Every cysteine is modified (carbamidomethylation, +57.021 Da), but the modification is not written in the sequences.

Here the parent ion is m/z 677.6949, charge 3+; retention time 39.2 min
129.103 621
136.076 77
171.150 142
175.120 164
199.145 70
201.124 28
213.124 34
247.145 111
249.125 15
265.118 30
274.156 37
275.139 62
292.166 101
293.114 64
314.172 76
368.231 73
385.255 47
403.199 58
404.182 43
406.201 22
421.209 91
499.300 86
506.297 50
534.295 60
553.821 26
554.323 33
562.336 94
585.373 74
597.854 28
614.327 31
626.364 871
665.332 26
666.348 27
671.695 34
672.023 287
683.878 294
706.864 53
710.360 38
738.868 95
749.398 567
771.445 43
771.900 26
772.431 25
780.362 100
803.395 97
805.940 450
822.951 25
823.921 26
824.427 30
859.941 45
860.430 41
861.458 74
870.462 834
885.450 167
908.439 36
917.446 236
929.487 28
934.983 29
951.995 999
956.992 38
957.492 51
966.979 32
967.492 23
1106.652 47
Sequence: KYEIMDGAPVRGESIPIR
Assignment confidence: 99%
Modifications: none; Molecular formula: C89H147N25O27S; Theoretical neutral mass: 2030.0619 Da; Explained intensity: 72%; Bond coverage: 12 of 17; Organism: Homo sapiens; Neutral mass: 2030.063 Da; Order not shown by the fragments: P9-R11, G12-E13, S14-I15, P16-I17
Assigned peaks: 136.076: Imm-Y, 175.120: y1, 201.124: int(SI), 265.118: int(YE-CO), 274.156: b2-H2O, 275.139: b2-NH3, 292.166: b2, 293.114: int(YE), 368.231: y3-NH3, 385.255: y3, 403.199: b3-H2O, 404.182: b3-NH3, 406.201: int(YEI), 421.209: b3, 506.297: a4, 534.295: b4, 553.821: y10-NH3^2, 554.323: y10-NH3^2 M+1, 562.336: y10^2, 585.373: y5, 597.854: y11^2, 626.364: y12^2, 665.332: b5, 671.695: precursor-H2O^3, 672.023: precursor-NH3^3, 683.878: y13^2, 749.398: y14^2, 771.445: y7, 780.362: b6, 805.940: y15^2, 823.921: b15^2, 824.427: b15^2 M+1, 861.458: y16-H2O^2, 870.462: y16^2, 951.995: y17^2

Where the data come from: The sample was prepared from Homo sapiens. Dissociation method: HCD.